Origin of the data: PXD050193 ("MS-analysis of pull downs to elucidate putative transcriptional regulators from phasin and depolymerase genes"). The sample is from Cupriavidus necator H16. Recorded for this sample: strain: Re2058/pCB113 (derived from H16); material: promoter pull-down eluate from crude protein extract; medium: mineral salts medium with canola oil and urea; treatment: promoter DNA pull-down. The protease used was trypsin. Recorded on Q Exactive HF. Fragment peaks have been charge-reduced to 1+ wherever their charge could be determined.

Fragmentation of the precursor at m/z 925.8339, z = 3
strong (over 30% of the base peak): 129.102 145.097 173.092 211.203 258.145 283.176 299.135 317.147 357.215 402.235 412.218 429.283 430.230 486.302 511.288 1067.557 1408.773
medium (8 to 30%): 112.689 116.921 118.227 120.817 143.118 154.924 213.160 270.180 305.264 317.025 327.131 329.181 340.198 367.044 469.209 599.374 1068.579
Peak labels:
* 429.283 = y4
* 486.302 = y5 +G
* 1408.773 = y14
* 1067.557 = y21(2+)
* 173.092 = b2 +TA
* 317.147 = b4 +SG
* 430.230 = b5 +I
* 129.102 = y1-H2O
* 299.135 = b4-H2O
* 412.218 = b5-H2O
* 511.288 = b6-H2O
* 145.097 = a2
* 402.235 = a5
* 213.160 = int IV
* 258.145 = int EK
* 270.180 = int GIV
* 283.176 = int PGK
* 327.131 = int PDN
* 329.181 = int AEK
* 340.198 = int GPGK
* 357.215 = int SGIV
Best candidate: TASGIVIPDNAAEKPDQGEVLAIGPGKK
Match confidence: fairly confident
Mods: none | Elemental formula: C121H203N33O41 | Precursor mass error: -0.6 ppm | Cleavages seen: 7 of 27 | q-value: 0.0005 | Protein match: Co-chaperonin GroES (groES, Q0KDR8) | Species: Cupriavidus necator | Neutral mass: 2774.480 Da